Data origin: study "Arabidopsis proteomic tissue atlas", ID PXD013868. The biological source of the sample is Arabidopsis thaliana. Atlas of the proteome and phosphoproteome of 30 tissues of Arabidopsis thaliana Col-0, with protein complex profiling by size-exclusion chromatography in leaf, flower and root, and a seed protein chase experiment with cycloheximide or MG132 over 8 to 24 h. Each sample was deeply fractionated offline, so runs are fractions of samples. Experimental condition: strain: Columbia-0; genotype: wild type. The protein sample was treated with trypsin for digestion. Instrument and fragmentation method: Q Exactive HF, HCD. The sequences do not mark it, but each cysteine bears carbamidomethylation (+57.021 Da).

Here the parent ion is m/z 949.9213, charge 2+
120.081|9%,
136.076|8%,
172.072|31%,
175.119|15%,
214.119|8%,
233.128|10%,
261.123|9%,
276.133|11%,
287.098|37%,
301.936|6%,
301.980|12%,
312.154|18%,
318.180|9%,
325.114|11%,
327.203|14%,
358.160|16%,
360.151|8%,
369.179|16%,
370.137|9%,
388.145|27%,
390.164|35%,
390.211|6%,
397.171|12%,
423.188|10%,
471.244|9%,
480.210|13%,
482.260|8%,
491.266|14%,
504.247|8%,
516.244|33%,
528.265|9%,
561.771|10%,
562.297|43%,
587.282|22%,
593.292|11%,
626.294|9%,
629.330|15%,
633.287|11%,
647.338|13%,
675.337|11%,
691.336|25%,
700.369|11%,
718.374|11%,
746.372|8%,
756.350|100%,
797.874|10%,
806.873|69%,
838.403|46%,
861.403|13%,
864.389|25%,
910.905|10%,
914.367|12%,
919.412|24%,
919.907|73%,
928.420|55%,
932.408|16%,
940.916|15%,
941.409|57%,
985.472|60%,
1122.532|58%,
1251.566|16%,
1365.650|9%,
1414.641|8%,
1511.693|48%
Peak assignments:
y1 +R: 175.119
y3 +NT: 390.211
y5 +AT: 562.297
y6 +E: 691.336
y7 +F: 838.403
y8 +F: 985.472
y9 +H: 1122.532
y9^2+: 561.771
y10 +E: 1251.566
y10^2+: 626.294
y11 +Y: 1414.641
y12 +P: 1511.693
y12^2+: 756.350
y13^2+ +T: 806.873
y14^2+ +D: 864.389
b1 +(carb)-Q: 172.072
b2 +D: 287.098
b3 +T: 388.145
b7: 914.367
y13-H2O^2+: 797.874
b3-H2O: 370.137
a3: 360.151
p-H2O^2+: 940.916
p-NH3^2+: 941.409
internal-PY-CO: 233.128
internal-PY: 261.123
internal-PYE: 390.164
imm F: 120.081
imm Y: 136.076
Putative IDs:
  (carb)-QDTPYEHFFEATNTR (high)
Molecular formula: C83H115N23O29
Theoretical neutral mass: 1897.8231 Da
Matched intensity: 60%
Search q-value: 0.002
Protein: T19F6.7 protein (T19F6.7, O22978)
Location: 64-78
Neutral mass: 1897.828 Da
Order not shown by the fragments: A11-T12, N13-T14